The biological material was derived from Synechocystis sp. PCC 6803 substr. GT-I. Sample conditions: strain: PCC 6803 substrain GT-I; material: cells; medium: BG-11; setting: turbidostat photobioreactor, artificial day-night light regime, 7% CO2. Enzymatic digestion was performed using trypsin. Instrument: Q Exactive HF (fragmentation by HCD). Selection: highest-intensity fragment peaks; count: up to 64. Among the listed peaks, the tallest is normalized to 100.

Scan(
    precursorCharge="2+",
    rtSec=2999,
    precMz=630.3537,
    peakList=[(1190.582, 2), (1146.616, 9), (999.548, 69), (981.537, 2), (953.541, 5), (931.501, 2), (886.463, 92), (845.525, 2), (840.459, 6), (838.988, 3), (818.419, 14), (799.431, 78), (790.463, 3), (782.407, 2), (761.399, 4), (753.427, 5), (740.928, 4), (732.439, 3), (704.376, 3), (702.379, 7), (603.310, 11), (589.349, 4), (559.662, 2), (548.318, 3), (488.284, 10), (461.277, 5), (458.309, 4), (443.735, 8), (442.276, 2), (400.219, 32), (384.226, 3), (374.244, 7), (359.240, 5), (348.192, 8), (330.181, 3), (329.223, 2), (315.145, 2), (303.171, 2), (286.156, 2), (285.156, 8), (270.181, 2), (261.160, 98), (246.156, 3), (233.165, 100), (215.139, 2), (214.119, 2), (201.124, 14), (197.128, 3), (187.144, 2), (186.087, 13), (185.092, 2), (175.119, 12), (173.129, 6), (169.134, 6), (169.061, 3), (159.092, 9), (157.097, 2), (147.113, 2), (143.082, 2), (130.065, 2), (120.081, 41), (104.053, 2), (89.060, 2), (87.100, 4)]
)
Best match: IFISPVDS[Formyl]VVR
Est. probability: 55%
Measured neutral mass: 1258.693 Da
Matched peaks:
| m/z | ion |
|---|---|
| 120.081 | F immonium |
| 157.097 | internal SP-CO |
| 169.134 | internal PV-CO |
| 173.129 | internal IS-CO |
| 175.119 | y1 |
| 185.092 | internal SP |
| 197.128 | internal PV |
| 201.124 | internal IS |
| 233.165 | a2 |
| 261.160 | b2 |
| 330.181 | internal FIS-H2O |
| 348.192 | internal FIS |
| 374.244 | b3 |
| 400.219 | y7 2+ |
| 443.735 | y8 2+ |
| 461.277 | b4 |
| 488.284 | y4 |
| 603.310 | y5 |
| 702.379 | y6 |
| 782.407 | y7-NH3 |
| 799.431 | y7 |
| 886.463 | y8 |
| 981.537 | y9-H2O |
| 999.548 | y9 |
| 1146.616 | y10 |